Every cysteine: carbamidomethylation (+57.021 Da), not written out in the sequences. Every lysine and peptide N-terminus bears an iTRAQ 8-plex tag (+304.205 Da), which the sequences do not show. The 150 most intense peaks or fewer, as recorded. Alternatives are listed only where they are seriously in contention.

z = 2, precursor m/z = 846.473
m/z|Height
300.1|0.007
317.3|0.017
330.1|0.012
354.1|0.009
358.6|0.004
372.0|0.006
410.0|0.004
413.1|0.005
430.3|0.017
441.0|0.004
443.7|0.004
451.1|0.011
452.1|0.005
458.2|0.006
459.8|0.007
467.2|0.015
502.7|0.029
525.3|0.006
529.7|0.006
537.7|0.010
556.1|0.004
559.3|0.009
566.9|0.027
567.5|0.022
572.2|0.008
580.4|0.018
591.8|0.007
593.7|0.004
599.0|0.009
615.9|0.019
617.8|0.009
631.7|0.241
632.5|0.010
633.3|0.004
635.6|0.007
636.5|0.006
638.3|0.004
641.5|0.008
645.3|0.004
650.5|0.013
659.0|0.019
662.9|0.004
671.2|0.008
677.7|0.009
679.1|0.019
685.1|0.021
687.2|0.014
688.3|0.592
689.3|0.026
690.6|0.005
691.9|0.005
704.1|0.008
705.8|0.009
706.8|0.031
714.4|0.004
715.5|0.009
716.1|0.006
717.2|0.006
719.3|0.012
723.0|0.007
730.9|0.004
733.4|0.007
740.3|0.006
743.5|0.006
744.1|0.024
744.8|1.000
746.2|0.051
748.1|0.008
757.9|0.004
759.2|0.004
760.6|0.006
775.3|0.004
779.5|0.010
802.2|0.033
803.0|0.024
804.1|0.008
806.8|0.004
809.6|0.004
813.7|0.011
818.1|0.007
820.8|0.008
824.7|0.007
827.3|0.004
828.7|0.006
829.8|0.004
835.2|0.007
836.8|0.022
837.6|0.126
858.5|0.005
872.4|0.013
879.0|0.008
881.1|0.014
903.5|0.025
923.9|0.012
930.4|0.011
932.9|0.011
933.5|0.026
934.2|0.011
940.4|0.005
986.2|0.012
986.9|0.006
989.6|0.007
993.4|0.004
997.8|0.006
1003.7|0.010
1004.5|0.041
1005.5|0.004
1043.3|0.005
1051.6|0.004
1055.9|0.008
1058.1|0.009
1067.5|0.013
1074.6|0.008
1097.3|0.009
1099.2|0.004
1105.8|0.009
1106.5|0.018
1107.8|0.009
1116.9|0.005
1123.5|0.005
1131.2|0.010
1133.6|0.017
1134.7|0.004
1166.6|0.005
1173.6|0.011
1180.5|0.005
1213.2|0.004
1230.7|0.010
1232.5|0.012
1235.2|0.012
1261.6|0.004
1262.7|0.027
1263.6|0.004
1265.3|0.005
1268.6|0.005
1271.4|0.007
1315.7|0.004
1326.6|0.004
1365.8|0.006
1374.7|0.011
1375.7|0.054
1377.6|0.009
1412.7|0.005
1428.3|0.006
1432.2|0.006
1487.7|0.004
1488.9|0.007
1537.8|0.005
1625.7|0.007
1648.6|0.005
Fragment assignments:
688.3 → y6
689.3 → y6 M+1
837.6 → parent-H2O++
933.5 → b6
1004.5 → b7
1005.5 → b7 M+1
1262.7 → b9
1263.6 → b9 M+1
1375.7 → b10
Peptide matches:
* TIAETLAEELINA	very high, 99%
Modified residues: only the fixed ones; Cleavages seen: 4 of 12; Protein: Small ribosomal subunit protein uS7 (RPS5, P26783); Protein's organism: Saccharomyces cerevisiae; Precursor neutral mass: 1690.931 Da; Specificity: one end was not made by the enzyme; Order taken from the database: T1-L6, I11-A13

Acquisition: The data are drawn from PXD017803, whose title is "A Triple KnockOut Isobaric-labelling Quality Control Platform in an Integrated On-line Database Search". The sample material stems from Saccharomyces cerevisiae. The sample was digested using trypsin. Fragmentation: CID. Low-resolution MS/MS; allow 0.5 m/z on fragment masses.